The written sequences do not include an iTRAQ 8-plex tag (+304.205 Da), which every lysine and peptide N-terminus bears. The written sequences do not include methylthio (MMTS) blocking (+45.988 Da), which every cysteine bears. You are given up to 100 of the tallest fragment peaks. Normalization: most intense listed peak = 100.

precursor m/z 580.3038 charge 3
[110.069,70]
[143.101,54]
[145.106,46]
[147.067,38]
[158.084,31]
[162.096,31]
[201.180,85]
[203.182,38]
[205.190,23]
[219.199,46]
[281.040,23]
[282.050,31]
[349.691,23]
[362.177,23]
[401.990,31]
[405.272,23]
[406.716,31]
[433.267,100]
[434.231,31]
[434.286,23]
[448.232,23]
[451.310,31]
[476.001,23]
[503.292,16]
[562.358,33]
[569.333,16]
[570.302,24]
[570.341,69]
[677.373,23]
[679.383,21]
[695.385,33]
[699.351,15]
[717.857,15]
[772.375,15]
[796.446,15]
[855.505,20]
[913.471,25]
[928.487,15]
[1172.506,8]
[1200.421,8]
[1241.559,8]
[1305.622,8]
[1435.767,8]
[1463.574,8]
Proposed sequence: QHQNTMEDK
ID confidence: almost certain
Elemental formula: C58[13C]14H119N21[15N]2O24S | Explained intensity: 32% | Backbone bonds with an ion: 6 of 8 | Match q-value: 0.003 | Protein: DNA-dependent protein kinase catalytic subunit (PRKDC, P78527) | Organism: Homo sapiens | Residues the ladder does not order: H2-Q3, E7-D8
Explained peaks: 451.310 y1, 695.385 y3, 433.267 b1, 349.691 b3^2+, 406.716 b4^2+, 913.471 b5, 434.286 y1-NH3, 677.373 y3-H2O, 448.232 b5-H2O^2+, 405.272 a1, 110.069 Imm-H

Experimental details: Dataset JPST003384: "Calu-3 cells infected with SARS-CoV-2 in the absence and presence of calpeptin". In terms of species, the sample is from Homo sapiens. Cell lysate proteins digested and fractionated (apparently cation exchange, CEX fractions); 85 min LC gradient on a TripleTOF 5600. Conditions of this sample: strain: Calu-3; material: cells. Enzyme used for proteolysis: trypsin. Spectra from TripleTOF 5600.